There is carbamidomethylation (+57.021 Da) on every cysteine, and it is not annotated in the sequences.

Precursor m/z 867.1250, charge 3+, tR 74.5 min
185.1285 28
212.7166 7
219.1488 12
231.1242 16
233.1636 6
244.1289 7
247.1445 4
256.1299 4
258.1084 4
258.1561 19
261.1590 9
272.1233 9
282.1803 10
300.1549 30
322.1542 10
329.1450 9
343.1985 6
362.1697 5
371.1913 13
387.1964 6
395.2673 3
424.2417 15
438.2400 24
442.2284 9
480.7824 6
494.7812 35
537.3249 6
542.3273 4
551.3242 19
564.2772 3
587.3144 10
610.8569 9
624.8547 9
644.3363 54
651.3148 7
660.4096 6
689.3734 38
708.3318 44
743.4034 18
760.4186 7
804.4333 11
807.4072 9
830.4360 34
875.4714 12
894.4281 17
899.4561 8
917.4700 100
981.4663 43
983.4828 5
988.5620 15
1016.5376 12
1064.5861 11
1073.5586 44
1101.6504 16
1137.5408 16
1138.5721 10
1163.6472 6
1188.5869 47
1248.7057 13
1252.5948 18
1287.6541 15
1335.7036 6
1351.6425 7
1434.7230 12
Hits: no reliable match
Measured neutral mass: 2598.353 Da

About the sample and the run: Sample from Hyphomicrobium sp. MC8b. Recorded for this sample: strain: MC8b; material: cells; medium: mineral minimal medium; time: exponential phase; genome: PRJEB40967. Proteolytic enzyme: trypsin. Which instrument? Q Exactive HF.